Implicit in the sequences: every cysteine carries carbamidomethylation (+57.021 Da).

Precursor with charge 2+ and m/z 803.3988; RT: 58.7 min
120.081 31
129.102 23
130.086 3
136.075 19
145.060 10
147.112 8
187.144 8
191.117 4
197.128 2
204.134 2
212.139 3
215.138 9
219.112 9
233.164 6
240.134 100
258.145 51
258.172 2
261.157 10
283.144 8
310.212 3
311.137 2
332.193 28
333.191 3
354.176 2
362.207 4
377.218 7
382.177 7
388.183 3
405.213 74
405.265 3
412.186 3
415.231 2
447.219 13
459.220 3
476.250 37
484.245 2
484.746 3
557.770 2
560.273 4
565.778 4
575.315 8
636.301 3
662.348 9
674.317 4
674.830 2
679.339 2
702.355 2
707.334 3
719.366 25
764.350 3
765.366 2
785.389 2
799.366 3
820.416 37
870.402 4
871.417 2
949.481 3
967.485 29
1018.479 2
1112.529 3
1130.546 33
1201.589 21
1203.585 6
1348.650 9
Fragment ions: 147.112 y1; 204.134 y2; 261.157 y3; 332.193 y4; 447.219 y5; 575.315 y6; 662.348 y7; 719.366 y8; 820.416 y9; 967.485 y10; 484.245 y10^2; 1130.546 y11; 565.778 y11^2; 1201.589 y12; 1348.650 y13; 674.830 y13^2; 145.060 b1; 258.145 b2; 405.213 b3; 476.250 b4; 129.102 y1-H2O; 130.086 y1-NH3; 949.481 y10-H2O; 1112.529 y11-H2O; 240.134 b2-H2O; 377.218 a3; 191.117 internal FA-CO; 219.112 internal FA; 283.144 internal YF-CO; 311.137 internal YF; 382.177 internal FAY; 388.183 internal GSKD; 412.186 internal YFT; 120.081 imm(F); 136.075 imm(Y); 484.746 y10^2+i
Assignment: (carb)-TIFAYFTGSKDAGGK (confidence 0.99)
Formula: C73H108N18O23; Calculated monoisotopic mass: 1604.7835 Da; Precursor error: -0.3 ppm; Source protein: Thioredoxin domain-containing protein 17 (TXNDC17, Q9BRA2); Position in protein: 26-40; Precursor neutral mass: 1604.783 Da; Residues whose order the peaks leave open: none

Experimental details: Species of origin: Homo sapiens. Sample details: material: lung tissue; clinical group: lung squamous cell carcinoma tumor; method: label-free LC-MS/MS, Q Exactive, basic reversed-phase fractionation; fraction: bRPLC fraction 06. Digestion protease: trypsin. The fragments were produced by HCD.